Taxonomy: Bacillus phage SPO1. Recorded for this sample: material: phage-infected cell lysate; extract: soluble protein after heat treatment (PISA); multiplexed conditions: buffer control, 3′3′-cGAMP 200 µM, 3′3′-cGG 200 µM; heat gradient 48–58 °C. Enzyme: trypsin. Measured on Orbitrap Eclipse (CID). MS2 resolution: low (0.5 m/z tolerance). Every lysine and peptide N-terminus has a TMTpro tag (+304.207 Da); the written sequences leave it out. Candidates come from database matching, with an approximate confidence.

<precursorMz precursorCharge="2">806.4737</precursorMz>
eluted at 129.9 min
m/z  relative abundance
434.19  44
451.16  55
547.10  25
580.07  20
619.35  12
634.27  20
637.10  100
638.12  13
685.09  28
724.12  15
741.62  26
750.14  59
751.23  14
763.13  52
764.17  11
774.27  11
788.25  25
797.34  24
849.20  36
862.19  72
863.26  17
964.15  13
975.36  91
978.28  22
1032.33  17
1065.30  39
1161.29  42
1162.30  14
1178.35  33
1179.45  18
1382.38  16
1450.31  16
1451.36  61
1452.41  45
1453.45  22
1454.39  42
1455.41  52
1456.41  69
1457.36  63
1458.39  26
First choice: ELSEVLGEK (firm, 99%)
Modifications: only the fixed ones
Theoretical neutral mass: 1610.9376 Da
Precursor error: -3.0 ppm
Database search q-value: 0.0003
Organism: Bacillus phage
Neutral mass: 1610.933 Da
Residues whose order the peaks leave open: none
Interpreted peaks: b1 = 434.19, y1 = 451.16, b2 = 547.10, y2 = 580.07, b3 = 634.27, y3 = 637.10, y3 isotope = 638.12, y4 = 750.14, y4 isotope = 751.23, b4 = 763.13, b4 isotope = 764.17, precursor-18^2 = 797.34, y5 = 849.20, b5 = 862.19, b5 isotope = 863.26, b6 = 975.36, y6 = 978.28, b7 = 1032.33, y7 = 1065.30, b8 = 1161.29, b8 isotope = 1162.30, y8 = 1178.35, y8 isotope = 1179.45